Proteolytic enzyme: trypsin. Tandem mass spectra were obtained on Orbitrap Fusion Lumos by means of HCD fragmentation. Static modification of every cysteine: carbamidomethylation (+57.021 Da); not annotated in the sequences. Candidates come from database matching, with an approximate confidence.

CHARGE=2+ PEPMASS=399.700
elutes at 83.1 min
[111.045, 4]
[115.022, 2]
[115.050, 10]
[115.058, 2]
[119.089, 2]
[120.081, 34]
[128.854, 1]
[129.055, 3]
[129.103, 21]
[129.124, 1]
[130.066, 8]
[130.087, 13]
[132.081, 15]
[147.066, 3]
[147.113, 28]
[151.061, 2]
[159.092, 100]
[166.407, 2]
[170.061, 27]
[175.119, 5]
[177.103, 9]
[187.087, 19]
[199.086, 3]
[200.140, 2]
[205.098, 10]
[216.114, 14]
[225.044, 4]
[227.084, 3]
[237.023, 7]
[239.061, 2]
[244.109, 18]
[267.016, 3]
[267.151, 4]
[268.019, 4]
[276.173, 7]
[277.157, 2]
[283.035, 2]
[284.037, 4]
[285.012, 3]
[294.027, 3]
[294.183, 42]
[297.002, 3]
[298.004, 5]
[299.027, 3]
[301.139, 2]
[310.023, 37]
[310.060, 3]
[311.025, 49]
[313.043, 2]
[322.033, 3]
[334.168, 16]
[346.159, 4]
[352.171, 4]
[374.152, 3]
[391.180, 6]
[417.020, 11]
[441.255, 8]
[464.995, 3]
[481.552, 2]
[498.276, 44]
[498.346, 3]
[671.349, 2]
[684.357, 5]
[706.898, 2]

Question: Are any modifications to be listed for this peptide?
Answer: No, none to report.

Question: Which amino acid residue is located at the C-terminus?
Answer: K, that is, lysine.

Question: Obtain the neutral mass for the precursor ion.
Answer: 797.385 Da, obtained as 2 × (m/z − 1.00728).

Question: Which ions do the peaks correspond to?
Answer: [(159.092, "immonium W"), (498.276, "y4"), (294.183, "y2"), (120.081, "immonium F"), (147.113, "y1"), (129.103, "y1-H2O"), (244.109, "int. GW"), (334.168, "y5-NH3 2+"), (216.114, "int. GW-CO"), (130.087, "y1-NH3"), (115.050, "b2"), (205.098, "int. GF"), (177.103, "int. GF-CO"), (441.255, "y3"), (276.173, "y2-H2O"), (391.180, "int. WGF"), (684.357, "y5"), (352.171, "int. GFF"), (277.157, "y2-NH3")]

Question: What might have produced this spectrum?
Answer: GGWGFFK, 0.98